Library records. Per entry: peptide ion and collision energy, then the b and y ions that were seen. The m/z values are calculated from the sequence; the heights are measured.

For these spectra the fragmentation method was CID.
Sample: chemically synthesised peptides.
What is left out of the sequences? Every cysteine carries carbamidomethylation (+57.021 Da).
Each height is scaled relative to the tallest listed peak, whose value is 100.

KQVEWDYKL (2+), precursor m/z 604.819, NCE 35
-----
243.140 [1] = b4^2+;
257.161 [2] = b2;
260.197 [6] = y2;
356.229 [6] = b3;
423.260 [69] = y3;
427.208 [1] = y6^2+;
475.224 [1] = b7^2+;
485.272 [9] = b4;
538.287 [8] = y4;
539.272 [9] = b8^2+;
540.772 [2] = y8^2+;
671.351 [10] = b5;
724.366 [9] = y5;
786.378 [100] = b6;
853.409 [7] = y6;
949.441 [45] = b7;
952.477 [13] = y7;
1077.536 [4] = b8;
1080.536 [20] = y8
-----

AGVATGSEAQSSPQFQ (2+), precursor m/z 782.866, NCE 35
-----
228.134 [1] = b3;
294.145 [13] = y2;
299.171 [4] = b4;
400.219 [3] = b5;
422.203 [1] = y3;
457.241 [1] = b6;
519.256 [100] = y4;
544.273 [3] = b7;
606.288 [32] = y5;
673.315 [13] = b8;
693.320 [39] = y6;
744.352 [16] = b9;
821.379 [20] = y7;
872.411 [44] = b10;
892.416 [15] = y8;
959.443 [34] = b11;
1021.458 [5] = y9;
1046.475 [93] = b12;
1108.491 [3] = y10;
1143.528 [1] = b13;
1165.512 [7] = y11;
1266.560 [13] = y12;
1271.586 [25] = b14;
1337.597 [7] = y13;
1418.655 [18] = b15;
1436.665 [1] = y14;
1493.687 [1] = y15
-----

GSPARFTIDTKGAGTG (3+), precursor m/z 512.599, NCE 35
-----
145.061 [1] = b2;
177.087 [1] = y2;
234.108 [1] = y3;
235.130 [1] = b5^2+;
242.114 [1] = b3;
296.158 [2] = y7^2+;
305.146 [1] = y4;
308.664 [2] = b6^2+;
313.151 [1] = b4;
353.672 [5] = y8^2+;
359.188 [9] = b7^2+;
362.167 [3] = y5;
410.214 [7] = y9^2+;
415.730 [15] = b8^2+;
460.738 [11] = y10^2+;
469.252 [10] = b5;
473.243 [8] = b9^2+;
490.262 [10] = y6;
523.767 [1] = b10^2+;
534.272 [1] = y11^2+;
587.814 [5] = b11^2+;
591.310 [9] = y7;
612.323 [3] = y12^2+;
616.320 [6] = b6;
616.325 [6] = b12^2+;
647.841 [14] = y13^2+;
651.844 [11] = b13^2+;
680.354 [4] = b14^2+;
696.367 [100] = y14^2+;
706.337 [23] = y8;
717.368 [6] = b7;
730.878 [14] = b15^2+;
739.884 [1] = y15^2+;
819.421 [5] = y9;
830.452 [3] = b8;
920.468 [1] = y10;
945.479 [1] = b9;
1046.526 [1] = b10
-----

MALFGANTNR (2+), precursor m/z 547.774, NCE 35
-----
175.119 [7] = y1;
203.085 [15] = b2;
288.148 [2] = y5^2+;
289.162 [3] = y2;
316.169 [39] = b3;
390.193 [10] = y7^2+;
390.210 [10] = y3;
446.735 [49] = y8^2+;
463.237 [20] = b4;
482.254 [5] = y9^2+;
504.252 [19] = y4;
520.259 [6] = b5;
575.290 [16] = y5;
591.296 [9] = b6;
632.311 [100] = y6;
705.339 [2] = b7;
779.379 [76] = y7;
806.387 [2] = b8;
892.464 [20] = y8;
920.429 [1] = b9;
963.501 [5] = y9
-----

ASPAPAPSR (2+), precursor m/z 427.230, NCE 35
-----
159.076 [1] = b2;
175.119 [2] = y1;
256.129 [1] = b3;
262.151 [1] = y2;
264.150 [1] = y5^2+;
327.166 [11] = b4;
348.195 [100] = y7^2+;
359.204 [1] = y3;
391.711 [2] = y8^2+;
430.241 [1] = y4;
495.256 [1] = b6;
527.294 [17] = y5;
592.309 [1] = b7;
598.331 [1] = y6;
679.341 [1] = b8;
695.383 [3] = y7;
782.416 [1] = y8
-----

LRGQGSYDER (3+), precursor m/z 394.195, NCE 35
-----
152.584 [1] = y2^2+;
175.119 [4] = y1;
210.098 [2] = y3^2+;
228.140 [3] = b4^2+;
256.651 [3] = b5^2+;
270.192 [2] = b2;
291.630 [100] = y4^2+;
300.167 [42] = b6^2+;
304.162 [14] = y2;
327.214 [1] = b3;
335.146 [11] = y5^2+;
363.656 [16] = y6^2+;
419.188 [55] = y3;
439.212 [15] = b8^2+;
455.272 [9] = b4;
456.196 [3] = y8^2+;
503.733 [3] = b9^2+;
512.294 [8] = b5;
534.247 [2] = y9^2+;
582.252 [80] = y4;
599.326 [16] = b6;
669.284 [3] = y5;
726.305 [1] = y6;
762.389 [1] = b7;
854.364 [1] = y7
-----

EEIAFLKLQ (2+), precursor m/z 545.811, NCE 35
-----
251.173 [1] = y4^2+;
259.092 [21] = b2;
260.160 [13] = y2;
360.226 [1] = y6^2+;
372.177 [29] = b3;
388.255 [75] = y3;
416.768 [14] = y7^2+;
443.214 [18] = b4;
472.776 [21] = b8^2+;
481.289 [7] = y8^2+;
501.340 [100] = y4;
590.282 [14] = b5;
648.408 [80] = y5;
703.366 [37] = b6;
719.445 [61] = y6;
831.461 [10] = b7;
832.529 [33] = y7;
944.545 [26] = b8;
961.572 [3] = y8
-----

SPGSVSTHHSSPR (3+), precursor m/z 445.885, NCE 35
-----
175.119 [5] = y1;
185.092 [11] = b2;
242.114 [5] = b3;
272.172 [3] = y2;
292.151 [23] = y5^2+;
329.146 [10] = b4;
359.204 [15] = y3;
360.680 [4] = y6^2+;
411.204 [13] = y7^2+;
428.214 [82] = b5;
445.709 [5] = b9^2+;
446.236 [2] = y4;
454.720 [34] = y8^2+;
489.225 [5] = b10^2+;
504.254 [31] = y9^2+;
515.246 [7] = b6;
532.741 [3] = b11^2+;
547.771 [20] = y10^2+;
576.281 [100] = y11^2+;
581.268 [11] = b12^2+;
583.295 [12] = y5;
616.294 [9] = b7;
624.808 [6] = y12^2+;
753.353 [7] = b8
-----

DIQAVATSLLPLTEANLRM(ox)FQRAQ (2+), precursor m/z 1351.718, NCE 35
-----
428.214 [13] = b4;
502.273 [5] = y4;
527.282 [18] = b5;
598.320 [14] = b6;
649.342 [14] = y5;
699.367 [16] = b7;
740.870 [3] = y12^2+;
786.399 [6] = b8;
796.377 [9] = y6;
797.412 [3] = y13^2+;
845.938 [10] = y14^2+;
899.483 [13] = b9;
952.478 [9] = y7;
954.033 [5] = b18^2+;
959.022 [13] = y16^2+;
1002.538 [13] = y17^2+;
1012.567 [52] = b10;
1027.551 [8] = b19^2+;
1053.062 [4] = y18^2+;
1065.562 [7] = y8;
1088.581 [5] = y19^2+;
1101.085 [4] = b20^2+;
1109.620 [12] = b11;
1173.634 [10] = y21^2+;
1179.605 [5] = y9;
1237.663 [17] = y22^2+;
1243.165 [25] = b22^2+;
1250.642 [59] = y10;
1278.684 [100] = b23^2+;
1323.752 [38] = b13;
1379.685 [2] = y11;
1452.794 [3] = b14;
1480.733 [3] = y12;
1523.832 [5] = b15;
1593.817 [7] = y13;
1637.875 [2] = b16;
1690.869 [15] = y14;
1750.958 [3] = b17;
1803.953 [6] = y15;
1907.060 [18] = b18;
1917.037 [3] = y16
-----

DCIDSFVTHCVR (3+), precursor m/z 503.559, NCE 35
-----
175.119 [1] = y1;
274.187 [1] = y2;
276.065 [17] = b2;
286.142 [1] = y4^2+;
336.666 [1] = y5^2+;
386.200 [2] = y6^2+;
389.149 [4] = b3;
434.218 [2] = y3;
459.734 [3] = y7^2+;
504.176 [1] = b4;
538.229 [1] = b9^2+;
560.764 [57] = y9^2+;
571.277 [2] = y4;
591.208 [1] = b5;
617.306 [100] = y10^2+;
667.779 [1] = b11^2+;
672.325 [3] = y5;
697.321 [1] = y11^2+;
738.276 [1] = b6;
771.393 [1] = y6;
837.345 [1] = b7;
918.461 [1] = y7;
938.392 [1] = b8;
1005.493 [1] = y8;
1075.451 [1] = b9;
1233.604 [1] = y10;
1235.482 [1] = b10
-----

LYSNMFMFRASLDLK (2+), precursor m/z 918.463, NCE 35
-----
260.197 [6] = y2;
277.155 [2] = b2;
364.187 [3] = b3;
375.224 [5] = y3;
475.277 [1] = y8^2+;
478.230 [4] = b4;
488.308 [5] = y4;
575.340 [11] = y5;
595.778 [2] = b9^2+;
609.270 [8] = b5;
614.331 [1] = y10^2+;
631.296 [2] = b10^2+;
646.377 [11] = y6;
679.852 [3] = y11^2+;
731.354 [6] = b12^2+;
736.873 [5] = y12^2+;
756.339 [5] = b6;
780.389 [35] = y13^2+;
788.868 [10] = b13^2+;
802.478 [19] = y7;
845.410 [11] = b14^2+;
861.921 [10] = y14^2+;
887.379 [23] = b7;
949.547 [14] = y8;
1034.447 [3] = b8;
1080.587 [21] = y9;
1190.549 [11] = b9;
1227.655 [22] = y10;
1261.586 [9] = b10;
1348.618 [7] = b11;
1358.696 [7] = y11;
1461.702 [12] = b12;
1472.739 [3] = y12;
1559.771 [7] = y13;
1576.729 [100] = b13;
1689.813 [14] = b14;
1722.834 [1] = y14
-----

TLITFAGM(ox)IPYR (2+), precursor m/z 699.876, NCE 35
-----
215.139 [8] = b2;
328.223 [10] = b3;
338.182 [3] = y2;
412.210 [1] = y7^2+;
429.271 [11] = b4;
435.235 [98] = y3;
485.744 [4] = y8^2+;
536.268 [6] = y9^2+;
548.319 [31] = y4;
576.339 [15] = b5;
592.810 [38] = y10^2+;
647.376 [41] = b6;
649.352 [1] = y11^2+;
695.354 [2] = y5;
752.376 [100] = y6;
823.413 [82] = y7;
851.433 [16] = b8;
964.517 [75] = b9;
970.482 [38] = y8;
1061.570 [2] = b10;
1071.529 [54] = y9;
1184.613 [11] = y10;
1224.633 [5] = b11
-----